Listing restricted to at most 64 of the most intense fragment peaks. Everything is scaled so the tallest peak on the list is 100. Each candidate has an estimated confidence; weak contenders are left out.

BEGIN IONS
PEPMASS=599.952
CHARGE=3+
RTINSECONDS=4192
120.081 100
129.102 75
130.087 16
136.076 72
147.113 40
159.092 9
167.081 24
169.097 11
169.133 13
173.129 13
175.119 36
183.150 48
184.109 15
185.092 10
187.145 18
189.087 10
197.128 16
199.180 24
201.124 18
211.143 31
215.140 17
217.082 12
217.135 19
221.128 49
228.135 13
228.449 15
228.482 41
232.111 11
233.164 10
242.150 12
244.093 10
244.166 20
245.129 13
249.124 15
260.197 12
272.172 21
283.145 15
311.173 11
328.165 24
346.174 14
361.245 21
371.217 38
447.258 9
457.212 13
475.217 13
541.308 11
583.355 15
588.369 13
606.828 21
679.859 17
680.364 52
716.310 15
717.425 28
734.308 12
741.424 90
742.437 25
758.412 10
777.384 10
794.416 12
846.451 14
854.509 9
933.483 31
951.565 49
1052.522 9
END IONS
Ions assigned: {"y1 +K": 147.113, "y2 +I": 260.197, "y3 +T": 361.245, "y5 +NI": 588.369, "y6 +E": 717.425, "y7 +E": 846.451, "y8 +S": 933.483, "b6": 734.308, "y1-H2O": 129.102, "y1-NH3": 130.087, "b6-H2O": 716.310, "a2": 232.111, "internal PFTE": 475.217, "F immonium": 120.081}
Proposed sequence: QMPFTEMSEENITIK
Match probability: 0.99
PTMs: none
Molecular formula: C77H124N18O27S2
Theoretical neutral mass: 1796.8325 Da
Share of listed intensity explained: 27%
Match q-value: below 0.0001
Protein: DNA mismatch repair protein Msh2 (MSH2, P43246)
Measured neutral mass: 1796.834 Da
Apparently also in the isolation window: TFPLPAVGLER [z=2] - y1 175.119, b2 249.124, b3 346.174, y7 741.424, y8 854.509, y9 951.565

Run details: In terms of species, the sample is from Homo sapiens. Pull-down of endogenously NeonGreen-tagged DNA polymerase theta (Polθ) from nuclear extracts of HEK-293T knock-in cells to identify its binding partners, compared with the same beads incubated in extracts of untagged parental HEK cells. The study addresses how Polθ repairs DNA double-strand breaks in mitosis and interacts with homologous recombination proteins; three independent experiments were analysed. Sample conditions: strain: HEK-293T; material: nuclear extract; extract: mNeonGreen-Trap immunoprecipitation. Digestion of the proteins employed trypsin. Run on Orbitrap Exploris 480, fragmented with HCD.